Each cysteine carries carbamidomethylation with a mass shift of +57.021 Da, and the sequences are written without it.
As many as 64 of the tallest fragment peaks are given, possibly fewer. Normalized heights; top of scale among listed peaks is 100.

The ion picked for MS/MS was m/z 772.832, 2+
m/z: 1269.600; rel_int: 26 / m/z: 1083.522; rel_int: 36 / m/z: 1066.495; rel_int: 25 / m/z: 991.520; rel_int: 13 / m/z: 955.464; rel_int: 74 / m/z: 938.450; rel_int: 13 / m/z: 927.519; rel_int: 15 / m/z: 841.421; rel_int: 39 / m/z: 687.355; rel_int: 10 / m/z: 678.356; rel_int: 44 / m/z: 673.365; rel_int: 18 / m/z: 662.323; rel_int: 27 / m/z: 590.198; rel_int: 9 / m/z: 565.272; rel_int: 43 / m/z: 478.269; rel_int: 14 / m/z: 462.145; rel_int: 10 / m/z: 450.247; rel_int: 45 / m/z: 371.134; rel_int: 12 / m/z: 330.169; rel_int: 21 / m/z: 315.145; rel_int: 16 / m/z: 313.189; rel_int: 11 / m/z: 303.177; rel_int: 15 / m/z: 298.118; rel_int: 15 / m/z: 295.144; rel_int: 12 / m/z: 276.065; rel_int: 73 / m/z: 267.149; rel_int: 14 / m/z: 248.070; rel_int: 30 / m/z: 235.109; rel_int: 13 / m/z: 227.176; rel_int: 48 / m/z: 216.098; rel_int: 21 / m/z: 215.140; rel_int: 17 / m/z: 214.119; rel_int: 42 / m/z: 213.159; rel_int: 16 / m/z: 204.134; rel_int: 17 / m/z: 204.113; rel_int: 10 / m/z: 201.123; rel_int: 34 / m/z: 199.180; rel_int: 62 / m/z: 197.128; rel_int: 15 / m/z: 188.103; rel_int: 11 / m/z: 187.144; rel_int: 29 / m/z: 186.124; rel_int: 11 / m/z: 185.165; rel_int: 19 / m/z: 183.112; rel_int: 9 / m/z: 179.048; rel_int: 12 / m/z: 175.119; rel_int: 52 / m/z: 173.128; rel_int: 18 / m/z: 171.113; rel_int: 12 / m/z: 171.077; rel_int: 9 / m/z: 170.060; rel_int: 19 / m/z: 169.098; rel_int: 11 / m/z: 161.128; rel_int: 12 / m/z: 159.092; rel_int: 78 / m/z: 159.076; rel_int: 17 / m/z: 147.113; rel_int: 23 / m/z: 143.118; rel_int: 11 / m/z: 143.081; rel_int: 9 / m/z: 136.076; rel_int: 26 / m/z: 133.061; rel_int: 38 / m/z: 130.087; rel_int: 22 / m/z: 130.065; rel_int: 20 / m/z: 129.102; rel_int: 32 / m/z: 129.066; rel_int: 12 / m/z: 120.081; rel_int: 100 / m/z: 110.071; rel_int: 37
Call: N(+0.98)CWQNYLDFQR (prob. 99%)
Calculated mass: 1543.6514 Da | Backbone bonds with an ion: 9 of 10 | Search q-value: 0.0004 | Stretches of unproven order: N1-C2
Assignments: 120.081 F immonium | 136.076 Y immonium | 159.092 W immonium | 175.119 y1 | 248.070 a2 | 276.065 b2 | 303.177 y2 | 315.145 internal WQ | 450.247 y3 | 462.145 b3 | 565.272 y4 | 590.198 b4 | 678.356 y5 | 841.421 y6 | 955.464 y7 | 1066.495 y8-NH3 | 1083.522 y8 | 1269.600 y9

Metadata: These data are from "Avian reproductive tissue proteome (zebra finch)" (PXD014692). Taxonomy: Taeniopygia guttata. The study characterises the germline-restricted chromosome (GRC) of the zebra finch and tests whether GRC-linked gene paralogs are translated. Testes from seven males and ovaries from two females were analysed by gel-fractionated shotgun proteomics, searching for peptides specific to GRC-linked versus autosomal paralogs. The sample: run type: fraction series; extract: RIPA buffer protein extract, SDS-PAGE in-gel tryptic digest. Peptides were produced with trypsin as the protease. Mass spectrometer: Q Exactive. Fragmentation method: HCD.